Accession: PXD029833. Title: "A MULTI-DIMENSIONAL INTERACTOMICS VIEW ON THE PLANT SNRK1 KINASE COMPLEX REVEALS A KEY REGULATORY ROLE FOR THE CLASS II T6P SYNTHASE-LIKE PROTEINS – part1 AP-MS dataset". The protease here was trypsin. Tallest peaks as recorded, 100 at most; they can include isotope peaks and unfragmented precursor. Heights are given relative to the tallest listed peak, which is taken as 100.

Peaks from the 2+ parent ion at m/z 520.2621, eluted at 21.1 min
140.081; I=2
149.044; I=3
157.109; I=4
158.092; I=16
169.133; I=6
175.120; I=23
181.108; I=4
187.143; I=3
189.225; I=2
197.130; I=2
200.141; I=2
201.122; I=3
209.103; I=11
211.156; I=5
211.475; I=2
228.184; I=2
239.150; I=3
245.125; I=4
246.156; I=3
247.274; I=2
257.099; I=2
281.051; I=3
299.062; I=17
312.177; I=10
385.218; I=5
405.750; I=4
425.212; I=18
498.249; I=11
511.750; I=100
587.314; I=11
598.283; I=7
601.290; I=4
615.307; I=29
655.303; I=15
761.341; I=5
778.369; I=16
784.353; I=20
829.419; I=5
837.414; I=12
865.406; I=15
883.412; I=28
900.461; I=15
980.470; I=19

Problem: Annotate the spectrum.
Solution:
m/z 175.120: y1
m/z 425.212: y3
m/z 655.303: y5
m/z 784.353: y6
m/z 883.412: y7
m/z 385.218: b3
m/z 615.307: b5
m/z 778.369: b6
m/z 865.406: b7
m/z 157.109: y1-18
m/z 158.092: y1-17
m/z 245.125: y2-17
m/z 239.150: b2-17
m/z 598.283: b5-17
m/z 761.341: b6-17
m/z 228.184: a2
m/z 587.314: a5
m/z 511.750: p-17^2

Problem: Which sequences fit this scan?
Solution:
#1 RVETEYSR [99%]

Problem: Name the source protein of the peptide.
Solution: Uncharacterized protein (AXX17_At3g51320, A0A178V6Q8), residues 132 to 139; number of other genes with the same peptide: 4.

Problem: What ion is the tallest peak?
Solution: That peak, m/z 511.750, is p-17^2: the whole peptide after loss of ammonia.